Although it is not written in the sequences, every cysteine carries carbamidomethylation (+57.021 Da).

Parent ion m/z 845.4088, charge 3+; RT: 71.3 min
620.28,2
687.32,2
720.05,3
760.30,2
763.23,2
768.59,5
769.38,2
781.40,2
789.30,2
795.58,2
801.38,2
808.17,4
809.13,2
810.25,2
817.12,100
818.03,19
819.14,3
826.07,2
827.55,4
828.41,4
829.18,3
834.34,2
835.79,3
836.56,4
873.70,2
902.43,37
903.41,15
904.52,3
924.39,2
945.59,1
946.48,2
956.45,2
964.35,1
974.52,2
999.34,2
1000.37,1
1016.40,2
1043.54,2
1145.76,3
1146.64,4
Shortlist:
1) TGKDEEEIPPPPVEAEEVNTEPK, fairly high, 90%
Molecular formula: C109H172N26O43
Monoisotopic mass: 2533.2072 Da
Bonds covered: 5 of 22
Measured neutral mass: 2533.205 Da
Stretches of unproven order: T1-E7, P11-A15, E16-K23
Fragment assignments: 720.05 -> y13²⁺; 768.59 -> y14²⁺; 817.12 -> y15²⁺; 873.70 -> y16²⁺; 789.30 -> b7; 902.43 -> b8; 795.58 -> b15²⁺; 903.41 -> b8 M+1

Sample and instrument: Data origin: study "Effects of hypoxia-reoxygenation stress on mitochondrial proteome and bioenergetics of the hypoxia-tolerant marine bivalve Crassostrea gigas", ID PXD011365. The sample analysed here came from Magallana gigas. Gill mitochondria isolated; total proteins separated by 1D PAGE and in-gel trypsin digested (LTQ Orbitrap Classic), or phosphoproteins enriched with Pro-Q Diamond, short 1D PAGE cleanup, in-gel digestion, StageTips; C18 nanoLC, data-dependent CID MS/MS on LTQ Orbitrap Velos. Sample conditions: material: gill mitochondria; extract: phosphoprotein-enriched mitochondrial proteins. Proteins were proteolysed with trypsin. Fragmentation was carried out by CID. Fragment masses are of low resolution, good to about 0.5 m/z.